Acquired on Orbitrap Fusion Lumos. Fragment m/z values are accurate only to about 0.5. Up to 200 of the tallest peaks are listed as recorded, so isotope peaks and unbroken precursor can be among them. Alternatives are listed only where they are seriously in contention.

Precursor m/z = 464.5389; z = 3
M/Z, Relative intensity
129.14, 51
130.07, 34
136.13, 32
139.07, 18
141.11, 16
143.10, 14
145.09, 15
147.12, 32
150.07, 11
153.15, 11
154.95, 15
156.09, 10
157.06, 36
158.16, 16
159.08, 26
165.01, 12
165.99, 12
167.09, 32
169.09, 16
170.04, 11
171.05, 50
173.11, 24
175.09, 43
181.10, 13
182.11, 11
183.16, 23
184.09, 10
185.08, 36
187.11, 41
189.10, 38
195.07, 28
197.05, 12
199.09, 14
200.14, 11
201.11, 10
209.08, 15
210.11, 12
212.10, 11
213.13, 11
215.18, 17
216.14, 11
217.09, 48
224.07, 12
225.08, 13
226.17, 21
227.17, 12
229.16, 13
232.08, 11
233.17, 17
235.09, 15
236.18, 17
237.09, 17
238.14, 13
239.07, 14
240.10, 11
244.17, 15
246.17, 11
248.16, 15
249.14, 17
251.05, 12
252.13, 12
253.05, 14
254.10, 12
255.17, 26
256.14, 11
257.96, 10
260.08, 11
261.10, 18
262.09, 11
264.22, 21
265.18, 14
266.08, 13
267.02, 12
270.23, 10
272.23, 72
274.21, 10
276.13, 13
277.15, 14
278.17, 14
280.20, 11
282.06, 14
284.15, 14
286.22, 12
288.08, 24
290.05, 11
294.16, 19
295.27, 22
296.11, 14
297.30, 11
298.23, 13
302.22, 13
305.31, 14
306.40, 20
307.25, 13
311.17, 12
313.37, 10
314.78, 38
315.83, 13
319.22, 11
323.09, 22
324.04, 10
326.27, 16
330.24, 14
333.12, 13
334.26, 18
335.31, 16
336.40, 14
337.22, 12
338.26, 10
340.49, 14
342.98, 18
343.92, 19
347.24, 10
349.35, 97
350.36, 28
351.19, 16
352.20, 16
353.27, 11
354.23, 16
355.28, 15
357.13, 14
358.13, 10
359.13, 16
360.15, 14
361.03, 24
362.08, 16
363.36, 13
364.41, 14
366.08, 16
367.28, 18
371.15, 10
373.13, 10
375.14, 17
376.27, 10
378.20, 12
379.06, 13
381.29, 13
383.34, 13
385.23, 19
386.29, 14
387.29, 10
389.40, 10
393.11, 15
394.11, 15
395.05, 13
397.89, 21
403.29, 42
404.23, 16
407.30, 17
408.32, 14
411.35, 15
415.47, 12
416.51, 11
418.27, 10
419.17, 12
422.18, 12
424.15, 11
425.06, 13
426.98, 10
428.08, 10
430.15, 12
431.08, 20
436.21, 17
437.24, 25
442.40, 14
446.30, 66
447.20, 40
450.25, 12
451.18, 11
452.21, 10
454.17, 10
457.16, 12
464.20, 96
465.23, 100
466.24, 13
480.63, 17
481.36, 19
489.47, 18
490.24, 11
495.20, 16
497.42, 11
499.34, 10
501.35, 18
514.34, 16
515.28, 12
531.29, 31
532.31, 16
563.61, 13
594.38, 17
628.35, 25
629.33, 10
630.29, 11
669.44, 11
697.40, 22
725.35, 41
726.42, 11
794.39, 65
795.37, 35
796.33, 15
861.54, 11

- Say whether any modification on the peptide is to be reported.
  Yes, the peptide carries phosphorylation on S4.

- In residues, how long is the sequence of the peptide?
  12 residues long.

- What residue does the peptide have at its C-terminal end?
  R, that is, arginine.

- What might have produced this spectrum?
  TDVS[Phospho]PPSPQMPR (confidence 85%) or TDVSPPS[Phospho]PQMPR (confidence 10%)
The site of the modification is ambiguous.

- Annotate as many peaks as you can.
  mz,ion
272.23,y2
446.30,b9-H3PO4^2 or y8-H2O^2
217.09,b2
175.09,y1
403.29,y3
314.78,y5^2
189.10,a2
531.29,y4
628.35,y5
385.23,b4-H3PO4 or y3-H2O
404.23,y3 isotope
629.33,y5 isotope

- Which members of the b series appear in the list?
  b2.

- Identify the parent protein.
  Calmodulin-regulated spectrin-associated protein 1 (Camsap1, A2AHC3), residues 547 to 558.

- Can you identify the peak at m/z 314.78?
  m/z 314.78 corresponds to y5^2, i.e. the last 5 residues (PQMPR), charge 2+.